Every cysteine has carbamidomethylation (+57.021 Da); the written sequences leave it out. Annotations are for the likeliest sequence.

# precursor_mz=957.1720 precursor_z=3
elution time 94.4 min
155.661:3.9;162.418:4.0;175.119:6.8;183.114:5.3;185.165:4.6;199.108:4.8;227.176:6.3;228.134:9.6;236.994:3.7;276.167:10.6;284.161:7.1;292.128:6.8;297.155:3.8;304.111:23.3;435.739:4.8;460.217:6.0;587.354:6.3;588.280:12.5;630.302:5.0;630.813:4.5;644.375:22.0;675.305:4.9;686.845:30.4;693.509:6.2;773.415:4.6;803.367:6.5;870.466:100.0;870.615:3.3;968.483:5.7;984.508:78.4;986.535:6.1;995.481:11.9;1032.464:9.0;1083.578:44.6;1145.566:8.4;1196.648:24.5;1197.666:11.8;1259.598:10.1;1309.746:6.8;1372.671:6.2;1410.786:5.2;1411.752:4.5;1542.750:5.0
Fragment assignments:
175.119  y1+ +R
276.167  y2+ +T
587.354  y5+ +PTL
644.375  y6+ +G
773.415  y7+ +E
870.466  y8+ +P
435.739  y8++
984.508  y9+ +N
1083.578  y10+ +V
1196.648  y11+ +L
1309.746  y12+ +L
1410.786  y13+ +T
292.128  b3+ +FGS
460.217  b5+ +PA
588.280  b6+ +Q
675.305  b7+ +S
803.367  b8+ +Q
1032.464  b10+ +TQ
1145.566  b11+ +L
1259.598  b12+ +N
1372.671  b13+ +L
1542.750  b15-H2O+
199.108  int. PT
227.176  int. LL
228.134  int. LN
297.155  int. PAQ
Call: FGSPAQSQTQLNLSTLLVNPEGPTLTR
Reliability: firm, 99%
Mods: none; Theoretical neutral mass: 2868.4981 Da; Matched intensity: 75%; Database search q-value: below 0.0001; Protein: Fatty acid synthase (FASN, A0ABI0NT64); Location: 2222-2248; Protein's organism: Bos taurus; Order taken from the database: F1-S3, P4-A5, T9-Q10, P23-L25

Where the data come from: Taxonomy: Bos taurus. The study asks how an enhanced plane of nutrition in early life affects the anterior pituitary proteome of heifer calves. Calves were fed a high or moderate plane of nutrition from 3 to 21 weeks of age. Anterior pituitary tissue was then harvested for label-free proteomics. Sample details: material: anterior pituitary; time: 21 weeks of age. Digestion enzyme: trypsin. Instrument: Q Exactive HF (fragmentation by HCD).